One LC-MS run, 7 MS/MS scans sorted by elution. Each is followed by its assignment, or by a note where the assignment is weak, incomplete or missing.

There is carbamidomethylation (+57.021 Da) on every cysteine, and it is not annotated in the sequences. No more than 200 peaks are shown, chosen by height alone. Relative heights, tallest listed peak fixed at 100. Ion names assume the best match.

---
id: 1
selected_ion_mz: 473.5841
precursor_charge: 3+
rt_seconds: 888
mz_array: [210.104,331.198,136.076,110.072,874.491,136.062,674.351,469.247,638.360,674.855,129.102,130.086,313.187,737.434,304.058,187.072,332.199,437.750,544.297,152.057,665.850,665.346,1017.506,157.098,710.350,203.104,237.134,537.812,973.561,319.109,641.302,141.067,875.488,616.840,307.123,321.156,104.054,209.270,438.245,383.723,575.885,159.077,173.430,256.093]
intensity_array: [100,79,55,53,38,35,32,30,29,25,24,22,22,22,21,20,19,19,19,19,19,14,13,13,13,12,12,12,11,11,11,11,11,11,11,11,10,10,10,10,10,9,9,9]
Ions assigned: -
Possible sequences: unassigned
Neutral mass: 1417.730 Da

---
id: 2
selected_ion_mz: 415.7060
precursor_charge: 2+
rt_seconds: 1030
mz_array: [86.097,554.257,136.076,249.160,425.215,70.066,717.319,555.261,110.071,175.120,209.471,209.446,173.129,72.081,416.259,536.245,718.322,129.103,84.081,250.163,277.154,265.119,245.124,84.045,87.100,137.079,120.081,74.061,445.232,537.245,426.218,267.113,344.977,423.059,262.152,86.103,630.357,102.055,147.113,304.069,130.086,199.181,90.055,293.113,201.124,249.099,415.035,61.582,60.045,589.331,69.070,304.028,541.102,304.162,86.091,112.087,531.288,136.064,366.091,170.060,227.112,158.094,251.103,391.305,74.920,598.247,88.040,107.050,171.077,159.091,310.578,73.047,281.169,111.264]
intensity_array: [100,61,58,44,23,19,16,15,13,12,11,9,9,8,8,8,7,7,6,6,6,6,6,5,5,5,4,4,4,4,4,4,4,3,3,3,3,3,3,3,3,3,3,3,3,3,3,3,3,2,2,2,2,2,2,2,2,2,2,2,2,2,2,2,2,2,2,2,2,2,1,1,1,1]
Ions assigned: -
Possible sequences: no peptide assigned
Neutral mass: 829.397 Da

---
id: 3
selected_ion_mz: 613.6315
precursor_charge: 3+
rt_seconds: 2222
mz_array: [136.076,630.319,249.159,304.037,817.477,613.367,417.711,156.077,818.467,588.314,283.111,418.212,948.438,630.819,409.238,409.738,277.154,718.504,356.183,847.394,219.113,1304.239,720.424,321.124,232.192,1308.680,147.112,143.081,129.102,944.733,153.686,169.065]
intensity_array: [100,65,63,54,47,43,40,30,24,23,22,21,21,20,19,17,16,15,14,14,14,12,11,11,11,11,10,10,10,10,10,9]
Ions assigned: -
Possible sequences: unknown
Neutral mass: 1837.873 Da

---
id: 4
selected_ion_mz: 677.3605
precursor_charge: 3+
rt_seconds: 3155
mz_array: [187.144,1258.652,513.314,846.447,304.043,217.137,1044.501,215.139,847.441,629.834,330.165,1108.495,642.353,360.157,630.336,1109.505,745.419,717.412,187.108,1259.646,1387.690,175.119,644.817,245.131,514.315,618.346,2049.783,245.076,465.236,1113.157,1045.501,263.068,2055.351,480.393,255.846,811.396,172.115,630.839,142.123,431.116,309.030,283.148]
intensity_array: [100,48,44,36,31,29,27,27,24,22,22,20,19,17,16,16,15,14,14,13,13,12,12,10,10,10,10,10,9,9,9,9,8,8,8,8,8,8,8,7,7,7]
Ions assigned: -
Possible sequences: no peptide assigned
Neutral mass: 2029.060 Da

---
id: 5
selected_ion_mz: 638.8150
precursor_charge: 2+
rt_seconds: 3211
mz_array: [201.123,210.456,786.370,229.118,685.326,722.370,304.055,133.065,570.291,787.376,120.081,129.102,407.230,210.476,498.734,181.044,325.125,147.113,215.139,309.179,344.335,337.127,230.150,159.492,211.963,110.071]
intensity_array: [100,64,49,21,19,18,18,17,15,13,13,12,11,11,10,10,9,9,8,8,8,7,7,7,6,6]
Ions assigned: -
Possible sequences: unknown
Neutral mass: 1275.615 Da

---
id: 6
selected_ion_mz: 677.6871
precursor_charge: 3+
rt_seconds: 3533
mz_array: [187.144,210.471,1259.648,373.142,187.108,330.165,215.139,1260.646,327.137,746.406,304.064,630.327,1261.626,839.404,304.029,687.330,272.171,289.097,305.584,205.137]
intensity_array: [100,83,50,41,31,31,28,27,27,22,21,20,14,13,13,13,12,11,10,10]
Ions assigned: -
Possible sequences: none found
Neutral mass: 2030.039 Da

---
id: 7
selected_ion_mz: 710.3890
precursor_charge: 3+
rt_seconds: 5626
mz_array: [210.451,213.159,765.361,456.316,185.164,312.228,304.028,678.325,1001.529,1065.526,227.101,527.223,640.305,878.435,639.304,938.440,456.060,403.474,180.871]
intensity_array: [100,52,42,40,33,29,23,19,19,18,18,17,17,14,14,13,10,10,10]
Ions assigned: 456.316: y4, 1065.526: y9, 213.159: b2 +LV, 312.228: b3 +V, 185.164: a2, 527.223: int. PEWN, 640.305: int. PEWNI
Possible sequences:
1) LVVLPEWNINANM[Oxidation]YPVLK - 60%
Neutral mass: 2128.145 Da

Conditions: Source organism: Toxoplasma gondii. The study characterizes a predicted protein phosphatase 2A complex (PP2A-2) and Daughter Cell Scaffold proteins needed for cytokinetic abscission in Toxoplasma gondii tachyzoites. Co-immunoprecipitation of epitope-tagged PP2A-A2 (myc) and PP2A-C2 (Ty) from conditional knockdown strains, with the parental DiCre strain as control, was analysed by mass spectrometry to find interacting partners, in one biological replicate; the soluble input fraction was also analysed. The protein sample was treated with trypsin for digestion. Run on Q Exactive HF.